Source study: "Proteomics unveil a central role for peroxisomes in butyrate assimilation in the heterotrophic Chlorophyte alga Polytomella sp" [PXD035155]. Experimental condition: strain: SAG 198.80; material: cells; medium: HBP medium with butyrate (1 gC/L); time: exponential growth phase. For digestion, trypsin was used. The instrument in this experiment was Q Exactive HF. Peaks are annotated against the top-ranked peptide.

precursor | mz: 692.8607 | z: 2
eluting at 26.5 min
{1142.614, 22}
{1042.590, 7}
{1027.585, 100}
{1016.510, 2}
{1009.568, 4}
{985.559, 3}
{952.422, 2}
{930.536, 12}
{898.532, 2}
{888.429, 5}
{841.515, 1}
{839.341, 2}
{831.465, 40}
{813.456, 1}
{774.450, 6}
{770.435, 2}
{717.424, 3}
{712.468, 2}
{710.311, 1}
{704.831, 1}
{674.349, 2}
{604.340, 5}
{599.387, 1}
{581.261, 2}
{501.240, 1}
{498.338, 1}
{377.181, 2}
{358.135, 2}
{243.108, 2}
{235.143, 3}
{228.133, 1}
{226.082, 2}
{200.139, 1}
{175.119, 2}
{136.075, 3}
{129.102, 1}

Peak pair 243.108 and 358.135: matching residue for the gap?
The residue matching the gap of 115.027 is aspartate (D), residue mass 115.027.

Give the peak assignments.
y1 +R at 175.12; y6 at 604.34; y7 +L at 717.42; y8 +G at 774.45; y9 +G at 831.47; y10 +V at 930.54; y11 +P at 1027.59; y12 +D at 1142.61; b2 +NQ at 243.11; b3 +D at 358.14; y9-H2O at 813.46; y11-H2O at 1009.57; b2-NH3 at 226.08; int. GGL at 228.13

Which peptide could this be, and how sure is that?
NQDPVGGLSSALAR
Confidence: very high, 99%
Other contenders: n/a
Apparently also in the isolation window: YVNLIYNDKLEESAM[+15.9949]EK (3+, m/z 692.34): b3 at 377.18; y5 at 581.26; y7 at 839.34; y8 at 952.42